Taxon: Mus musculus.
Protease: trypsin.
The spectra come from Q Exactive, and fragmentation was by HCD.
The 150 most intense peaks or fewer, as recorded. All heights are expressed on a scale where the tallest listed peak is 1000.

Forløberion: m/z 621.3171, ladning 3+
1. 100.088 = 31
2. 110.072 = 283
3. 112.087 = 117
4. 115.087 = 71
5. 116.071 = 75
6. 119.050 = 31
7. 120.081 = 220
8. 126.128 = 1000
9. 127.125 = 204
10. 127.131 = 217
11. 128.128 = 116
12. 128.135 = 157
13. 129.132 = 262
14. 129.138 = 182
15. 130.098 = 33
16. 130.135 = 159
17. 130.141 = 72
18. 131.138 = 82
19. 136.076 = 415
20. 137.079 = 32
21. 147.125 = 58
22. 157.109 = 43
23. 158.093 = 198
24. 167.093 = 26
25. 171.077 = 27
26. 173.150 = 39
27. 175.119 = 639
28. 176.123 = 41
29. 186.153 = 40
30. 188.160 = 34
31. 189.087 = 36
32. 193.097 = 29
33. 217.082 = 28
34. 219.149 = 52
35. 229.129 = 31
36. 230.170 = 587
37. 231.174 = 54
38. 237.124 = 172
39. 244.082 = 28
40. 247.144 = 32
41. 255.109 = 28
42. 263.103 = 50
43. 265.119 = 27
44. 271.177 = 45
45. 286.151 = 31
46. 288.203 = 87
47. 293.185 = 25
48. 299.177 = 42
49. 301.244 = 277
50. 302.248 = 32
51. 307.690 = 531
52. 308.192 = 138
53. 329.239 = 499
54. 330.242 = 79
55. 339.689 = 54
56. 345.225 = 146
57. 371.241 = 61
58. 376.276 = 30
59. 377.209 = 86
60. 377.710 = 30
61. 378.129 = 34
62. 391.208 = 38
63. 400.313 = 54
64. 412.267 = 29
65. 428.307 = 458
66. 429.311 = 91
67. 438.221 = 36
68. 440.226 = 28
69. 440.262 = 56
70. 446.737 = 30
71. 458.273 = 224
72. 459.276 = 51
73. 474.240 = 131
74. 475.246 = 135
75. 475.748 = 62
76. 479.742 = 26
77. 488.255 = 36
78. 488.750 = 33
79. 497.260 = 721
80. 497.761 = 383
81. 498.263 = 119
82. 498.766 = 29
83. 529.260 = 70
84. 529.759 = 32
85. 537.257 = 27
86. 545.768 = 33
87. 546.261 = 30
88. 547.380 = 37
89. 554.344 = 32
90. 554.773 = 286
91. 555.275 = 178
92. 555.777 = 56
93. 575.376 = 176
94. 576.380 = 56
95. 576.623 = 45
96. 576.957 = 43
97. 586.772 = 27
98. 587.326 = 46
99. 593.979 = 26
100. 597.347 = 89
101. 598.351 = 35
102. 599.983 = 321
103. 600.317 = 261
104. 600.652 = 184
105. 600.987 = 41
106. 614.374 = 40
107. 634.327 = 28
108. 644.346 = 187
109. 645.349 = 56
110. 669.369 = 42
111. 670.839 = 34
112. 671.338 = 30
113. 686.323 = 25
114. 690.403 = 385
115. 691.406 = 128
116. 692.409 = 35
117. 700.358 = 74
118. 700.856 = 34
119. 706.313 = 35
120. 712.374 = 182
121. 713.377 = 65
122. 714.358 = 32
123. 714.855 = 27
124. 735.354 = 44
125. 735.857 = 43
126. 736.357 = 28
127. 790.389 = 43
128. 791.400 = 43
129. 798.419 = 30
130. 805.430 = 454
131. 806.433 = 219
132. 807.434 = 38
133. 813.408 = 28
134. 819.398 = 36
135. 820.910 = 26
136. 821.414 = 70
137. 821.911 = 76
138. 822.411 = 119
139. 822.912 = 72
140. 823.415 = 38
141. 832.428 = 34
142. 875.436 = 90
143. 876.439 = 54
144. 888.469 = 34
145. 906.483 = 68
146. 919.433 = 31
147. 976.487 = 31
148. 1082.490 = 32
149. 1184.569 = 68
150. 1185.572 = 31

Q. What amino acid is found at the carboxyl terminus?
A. The residue is arginine (R).

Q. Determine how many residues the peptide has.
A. Residue count: 13.

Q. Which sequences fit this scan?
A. [+229.1629]-VVFDDTYDRSM[+15.9949]LR
Match confidence: near certain, 99%

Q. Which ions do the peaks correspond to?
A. 126.128 is reporter, 497.260 is y8-CH4SO²⁺, 175.119 is y1, 230.170 is tag ion, 307.690 is y5-CH4SO²⁺, 329.239 is b1, 428.307 is b2, 805.430 is b5, 136.076 is Y immonium, 690.403 is b4, 497.761 is y8-CH4SO²⁺ iso1, 599.983 is parent-CH4SO³⁺, 554.773 is y9-CH4SO²⁺, 301.244 is a1, 129.132 is reporter, 600.317 is parent-CH4SO³⁺ iso1, 458.273 is y4-CH4SO, 120.081 is F immonium, 806.433 is b5 iso1, 127.131 is reporter, 127.125 is reporter, 158.093 is y1-NH3, 600.652 is parent-CH4SO³⁺ iso2, 129.138 is reporter, 555.275 is y9-CH4SO²⁺ iso1, 575.376 is b3, 130.135 is reporter, 128.135 is reporter, 308.192 is y5-CH4SO²⁺ iso1, 691.406 is b4 iso1, 498.263 is y8-CH4SO²⁺ iso2, 112.087 is R-NH3 immonium, 128.128 is reporter, 429.311 is b2 iso1, 288.203 is y2, 131.138 is reporter, 330.242 is b1 iso1, 130.141 is reporter, 529.260 is y8²⁺, 1184.569 is b8, 906.483 is b6, 371.241 is y3-CH4SO, 576.380 is b3 iso1, 555.777 is y9-CH4SO²⁺ iso2, 400.313 is a2, 339.689 is y5²⁺, 231.174 is tag ion iso1, 459.276 is y4-CH4SO iso1, 271.177 is y2-NH3, 157.109 is y1-H2O, 600.987 is parent-CH4SO³⁺ iso3, 176.123 is y1 iso1, 614.374 is y5-CH4SO, 807.434 is b5 iso2, 547.380 is a3, 692.409 is b4 iso2, 888.469 is b6-H2O, 378.129 is int FDD, 670.839 is b9²⁺, 529.759 is y8²⁺ iso1, 714.358 is b10²⁺, 302.248 is a1 iso1, 137.079 is Y immonium iso1, 1185.572 is b8 iso1, 671.338 is b9²⁺ iso1, 498.766 is y8-CH4SO²⁺ iso3, 714.855 is b10²⁺ iso1, 586.772 is y9²⁺
Apparently also in the isolation window: [+229.1629]-EDLGHYEC[+57.0215]ELVNR [z=3] - 474.240 is b2, 587.326 is b3, 644.346 is b4, 790.389 is y6, 919.433 is y7, 1082.490 is y8